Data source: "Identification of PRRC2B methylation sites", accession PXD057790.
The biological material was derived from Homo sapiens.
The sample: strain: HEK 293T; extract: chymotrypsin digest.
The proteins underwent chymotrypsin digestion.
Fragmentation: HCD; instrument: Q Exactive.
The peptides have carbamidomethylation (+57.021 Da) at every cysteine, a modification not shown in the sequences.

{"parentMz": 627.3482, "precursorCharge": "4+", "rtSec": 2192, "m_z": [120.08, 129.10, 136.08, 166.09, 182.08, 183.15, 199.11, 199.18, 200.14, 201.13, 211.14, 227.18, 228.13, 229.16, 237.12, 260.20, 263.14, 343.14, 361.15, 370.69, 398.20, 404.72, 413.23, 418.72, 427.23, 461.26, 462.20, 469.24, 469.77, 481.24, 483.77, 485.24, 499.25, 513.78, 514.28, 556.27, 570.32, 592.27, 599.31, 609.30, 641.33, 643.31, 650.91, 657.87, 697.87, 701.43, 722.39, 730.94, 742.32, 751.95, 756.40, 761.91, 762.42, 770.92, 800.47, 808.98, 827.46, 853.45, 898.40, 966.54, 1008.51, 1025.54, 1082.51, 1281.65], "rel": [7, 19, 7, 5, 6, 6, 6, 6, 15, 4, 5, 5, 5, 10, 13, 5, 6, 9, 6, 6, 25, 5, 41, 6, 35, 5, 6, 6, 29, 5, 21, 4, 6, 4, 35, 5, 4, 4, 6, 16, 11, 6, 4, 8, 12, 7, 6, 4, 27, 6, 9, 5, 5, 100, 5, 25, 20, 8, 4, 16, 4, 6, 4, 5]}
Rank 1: DKRENPLLPEEEEQRAIAKIK [90%]
Modified residues: none | Mass error: +3.4 ppm | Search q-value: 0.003 | Protein: Eukaryotic translation initiation factor 4 gamma 2 (EIF4G2, P78344) | Position in protein: 186-206 | Taxon: Homo sapiens | Specificity: one end was not made by the enzyme
Explained peaks: y2 (260.20); y11++ (657.87); y12++ (722.39); y13++ (770.92); y13+++ (514.28); y14++ (827.46); b5 (643.31); b6++ (370.69); b7 (853.45); b7++ (427.23); b8 (966.54); b8++ (483.77); y1-H2O (129.10); y13-H2O++ (761.91); b7-NH3++ (418.72); y13-H2O++ iso1 (762.42)